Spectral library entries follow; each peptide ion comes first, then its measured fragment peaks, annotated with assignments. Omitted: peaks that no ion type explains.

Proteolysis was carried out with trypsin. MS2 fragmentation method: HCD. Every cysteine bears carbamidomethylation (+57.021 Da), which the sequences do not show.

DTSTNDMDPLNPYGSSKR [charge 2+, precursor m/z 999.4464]
175.119   13 "y1"
189.087   8 "a2"
217.083   5 "b2"
230.078   5 "internal ND"
286.103   9 "b3-H2O"
325.185   5 "internal PLN"
387.151   7 "b4-H2O"
418.158   8 "internal STND"
476.144   8 "internal NDMD"
534.300   13 "y5"
634.232   5 "b6"
794.415   65 "y7"
880.311   6 "b8"
891.429   5 "y8-NH3"
908.468   24 "y8"
1101.575   11 "y10-NH3"
1118.594   100 "y10"
1233.611   20 "y11"
1364.653   10 "y12"
1593.704   7 "y14"
Confidence: secure, 99%

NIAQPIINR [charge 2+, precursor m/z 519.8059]
112.087   5 "immonium R-NH3"
175.119   26 "y1"
200.139   100 "a2"
228.133   42 "b2"
289.160   4 "y2"
299.172   12 "b3"
306.696   8 "y5 2+"
402.248   4 "y3"
612.382   75 "y5"
723.414   9 "y6-NH3"
740.442   14 "y6"
811.477   71 "y7"
Confidence: secure, 99%

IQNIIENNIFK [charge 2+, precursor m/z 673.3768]
225.124   53 "b2-NH3"
242.150   70 "b2"
294.181   50 "y2"
356.194   66 "b3"
764.401   81 "y6"
877.476   100 "y7"
1104.602   96 "y9"
Confidence: secure, 99%

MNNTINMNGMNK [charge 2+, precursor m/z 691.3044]
229.064   36 "b2-NH3"
246.091   90 "b2"
261.157   61 "y2"
449.216   45 "y4"
563.257   47 "y5"
808.349   100 "y7"
921.433   50 "y8"
Confidence: secure, 99%